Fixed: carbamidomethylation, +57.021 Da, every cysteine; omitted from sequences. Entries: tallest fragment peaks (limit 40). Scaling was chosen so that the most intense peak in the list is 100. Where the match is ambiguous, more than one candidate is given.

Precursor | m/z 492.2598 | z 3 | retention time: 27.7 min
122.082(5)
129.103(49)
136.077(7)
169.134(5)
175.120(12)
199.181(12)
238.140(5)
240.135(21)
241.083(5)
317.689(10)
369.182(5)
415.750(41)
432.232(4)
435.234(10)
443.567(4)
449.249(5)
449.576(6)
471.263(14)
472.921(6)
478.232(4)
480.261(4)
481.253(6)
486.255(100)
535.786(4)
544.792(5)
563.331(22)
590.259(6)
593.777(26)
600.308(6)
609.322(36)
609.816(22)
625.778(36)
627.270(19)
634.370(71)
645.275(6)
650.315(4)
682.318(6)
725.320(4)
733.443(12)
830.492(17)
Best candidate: EKEEEPVAKRPY
Confidence in the match: confident
PTMs: none
Formula: C65H103N17O22
Calculated mass: 1473.7464 Da
Precursor mass error: +7.6 ppm
Explained intensity: 63%
Protein match: Abasic site processing protein HMCES (HMCES, Q96FZ2)
Position in protein: 341-352
Observed mass: 1473.758 Da
Residues whose order the peaks leave open: E1-K2, R10-Y12
Peak labels:
  136.08 imm Y
  240.14 b2-H2O
  317.69 y5^2+
  369.18 b3-H2O
  415.75 y7^2+
  435.23 y3
  471.26 y8-H2O^2+
  486.26 p-H2O^3+
  535.79 y9-H2O^2+
  544.79 y9^2+
  563.33 y4
  600.31 y10-H2O^2+
  609.32 y10^2+
  627.27 b5-H2O
  634.37 y5
  645.28 b5
  733.44 y6
  830.49 y7

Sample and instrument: The specimen is from Homo sapiens. Precursor fragmentation: HCD.